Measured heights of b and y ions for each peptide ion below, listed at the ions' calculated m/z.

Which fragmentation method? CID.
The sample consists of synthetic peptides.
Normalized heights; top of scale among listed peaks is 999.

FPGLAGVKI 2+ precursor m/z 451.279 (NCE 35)
132.10 20 y1
245.13 140 b2
260.20 120 y2
302.15 30 b3
329.22 10 y7++
359.27 20 y3
377.74 999 y8++
385.73 80 b8++
415.23 120 b4
416.29 150 y4
486.27 70 b5
487.32 250 y5
543.29 30 b6
600.41 40 y6
642.36 300 b7
657.43 480 y7
754.48 150 y8
770.46 180 b8

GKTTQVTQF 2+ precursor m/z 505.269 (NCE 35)
166.09 230 y1
186.12 80 b2
194.61 20 b4++
287.17 40 b3
294.14 320 y2
358.70 30 b7++
388.22 160 b4
395.19 929 y3
422.73 300 b8++
476.76 110 y8++
494.26 949 y4
516.28 579 b5
615.35 999 b6
622.32 120 y5
716.39 470 b7
723.37 50 y6
824.41 150 y7
844.45 579 b8

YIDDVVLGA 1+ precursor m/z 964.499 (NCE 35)
392.18 30 b3
507.21 60 b4
606.28 160 b5
705.35 799 b6
818.43 999 b7
875.45 480 b8

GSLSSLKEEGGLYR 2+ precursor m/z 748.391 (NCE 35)
258.14 10 b3
338.18 40 y2
345.18 20 b4
432.21 30 b5
451.27 30 y3
476.25 40 y8++
508.29 80 y4
532.79 20 y9++
545.29 60 b6
565.31 450 y5
576.31 130 y10++
619.82 260 y11++
673.39 30 b7
676.36 190 y12++
694.35 410 y6
719.88 50 y13++
802.43 140 b8
823.39 999 y7
931.47 180 b9
951.49 759 y8
988.49 20 b10
1045.52 20 b11
1064.57 250 y9
1151.61 200 y10
1158.60 30 b12
1238.64 120 y11
1321.66 50 b13

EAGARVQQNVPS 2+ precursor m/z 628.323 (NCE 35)
203.10 300 y2
302.17 20 y3
477.74 70 b9++
485.25 10 b5
527.28 460 b10++
528.28 190 y10++
544.27 30 y5
575.80 130 b11++
584.32 30 b6
712.37 40 b7
840.43 30 b8
927.50 10 y8
954.48 40 b9
1053.54 999 b10
1055.56 30 y10

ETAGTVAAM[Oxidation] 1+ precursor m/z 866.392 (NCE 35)
308.13 343 y3
407.20 343 y4
460.20 31 b5
508.24 62 y5
559.27 656 b6
565.27 343 y6
630.31 593 b7
636.30 624 y7
701.35 999 b8

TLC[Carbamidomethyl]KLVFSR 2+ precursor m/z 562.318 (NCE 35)
175.12 30 y1
215.14 50 b2
262.15 60 y2
375.17 90 b3
409.22 270 y3
431.75 30 b7++
455.25 999 y7++
503.26 70 b4
508.29 460 y4
511.79 90 y8++
616.35 160 b5
621.37 559 y5
715.42 150 b6
749.47 350 y6
862.49 80 b7
909.50 430 y7
949.52 20 b8

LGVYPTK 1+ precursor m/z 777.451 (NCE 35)
248.16 70 y2
270.18 40 b3
345.21 999 y3
433.24 40 b4
508.28 400 y4
530.30 70 b5
607.34 60 y5
631.34 100 b6
664.37 60 y6

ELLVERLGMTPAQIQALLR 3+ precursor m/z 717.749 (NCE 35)
243.13 40 b2
288.20 80 y2
356.22 40 b3
357.24 20 y6++
401.29 70 y3
421.27 20 y7++
427.26 10 b7++
455.29 30 b4
455.77 10 b8++
456.78 10 y8++
472.32 140 y4
505.31 999 y9++
521.29 50 b9++
555.84 380 y10++
571.82 260 b10++
584.33 20 b5
600.38 300 y5
620.34 30 b11++
621.36 50 y11++
649.87 40 y12++
655.86 60 b12++
706.41 629 y13++
713.47 60 y6
740.43 30 b6
776.43 170 b14++
784.46 70 y14++
840.46 110 b15++
841.53 180 y7
848.98 120 y15++
853.51 50 b7
875.98 100 b16++
898.51 310 y16++
910.54 50 b8
912.56 70 y8
932.52 200 b17++
955.06 360 y17++
989.06 130 b18++
1009.62 440 y9
1011.60 60 y18++
1041.58 120 b9
1110.66 50 y10
1142.62 230 b10
1310.71 10 b12